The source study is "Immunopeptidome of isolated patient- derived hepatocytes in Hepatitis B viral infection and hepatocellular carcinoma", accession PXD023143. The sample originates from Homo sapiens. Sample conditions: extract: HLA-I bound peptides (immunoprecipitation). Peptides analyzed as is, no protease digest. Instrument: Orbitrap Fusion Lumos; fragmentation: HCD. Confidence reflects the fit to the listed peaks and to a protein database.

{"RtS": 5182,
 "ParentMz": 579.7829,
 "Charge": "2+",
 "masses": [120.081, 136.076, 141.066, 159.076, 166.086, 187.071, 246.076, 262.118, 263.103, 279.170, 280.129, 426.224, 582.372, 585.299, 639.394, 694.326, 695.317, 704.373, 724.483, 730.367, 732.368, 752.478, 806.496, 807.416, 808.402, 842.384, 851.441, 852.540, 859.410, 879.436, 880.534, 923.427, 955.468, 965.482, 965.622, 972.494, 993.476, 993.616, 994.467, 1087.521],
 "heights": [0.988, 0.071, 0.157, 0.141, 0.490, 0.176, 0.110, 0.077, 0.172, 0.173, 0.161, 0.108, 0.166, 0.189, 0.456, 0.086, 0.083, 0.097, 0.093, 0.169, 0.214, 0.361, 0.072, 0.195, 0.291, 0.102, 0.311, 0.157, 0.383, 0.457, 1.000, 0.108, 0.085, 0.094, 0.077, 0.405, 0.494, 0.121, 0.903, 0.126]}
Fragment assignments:
120.081 immonium F
159.076 a2
166.086 y1
187.071 b2
262.118 y2-18
263.103 y2-17
280.129 y2
585.299 b5
704.373 a6
730.367 y5
732.368 b6
842.384 y6-17
851.441 a7
859.410 y6
879.436 b7
955.468 y7-17
965.482 a8
972.494 y7
993.476 b8
1087.521 y8
Top candidate: ADLERFFNF (99%)
Modifications: none
Elemental formula: C55H75N13O15
Calculated mass: 1157.5506 Da
Error: +0.6 ppm
Explained intensity: 53%
Cleavages seen: 8 of 8
Source protein: Protein FAM110A (FAM110A, Q9BQ89)
Measured neutral mass: 1157.551 Da